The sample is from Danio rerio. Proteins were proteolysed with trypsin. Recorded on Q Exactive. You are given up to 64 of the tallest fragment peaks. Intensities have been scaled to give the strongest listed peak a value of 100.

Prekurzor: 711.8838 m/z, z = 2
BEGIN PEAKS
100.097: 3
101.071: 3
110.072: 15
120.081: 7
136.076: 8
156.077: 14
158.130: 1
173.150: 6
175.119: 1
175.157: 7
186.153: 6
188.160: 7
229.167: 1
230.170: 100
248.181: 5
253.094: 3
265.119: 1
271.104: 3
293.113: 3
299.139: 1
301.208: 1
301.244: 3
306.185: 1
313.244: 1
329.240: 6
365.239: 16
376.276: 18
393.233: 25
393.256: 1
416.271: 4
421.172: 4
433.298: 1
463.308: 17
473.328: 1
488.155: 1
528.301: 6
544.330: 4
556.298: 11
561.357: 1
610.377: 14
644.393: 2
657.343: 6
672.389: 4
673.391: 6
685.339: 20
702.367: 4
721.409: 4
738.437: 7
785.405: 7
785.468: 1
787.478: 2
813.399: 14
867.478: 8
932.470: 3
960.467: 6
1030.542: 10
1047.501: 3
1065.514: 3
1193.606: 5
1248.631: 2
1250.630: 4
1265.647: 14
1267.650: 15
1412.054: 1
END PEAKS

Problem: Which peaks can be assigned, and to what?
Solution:
376.276	y1
463.308	y2
610.377	y3
738.437	y4
867.478	y5
1030.542	y6
393.233	b1
556.298	b2
685.339	b3
813.399	b4
960.467	b5
1047.501	b6
721.409	y4-17
365.239	a1
528.301	a2
657.343	a3
785.405	a4
932.470	a5
265.119	int(YE-28)
293.113	int(YE)
421.172	int(YEQ)
101.071	immonium Q
120.081	immonium F
136.076	immonium Y
230.170	intact tag

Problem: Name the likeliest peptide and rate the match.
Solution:
- (tmt)-YYEQFSK(tmt) (confidence 99%)
Apparently also in the isolation window: (tmt)-VSQQLFGC(cam)DH, 2+, precursor 710.34. Ions: y1 156.077, y2 271.104, b2 416.271, y4 488.155, b3 544.330, b4 672.389, b5 785.468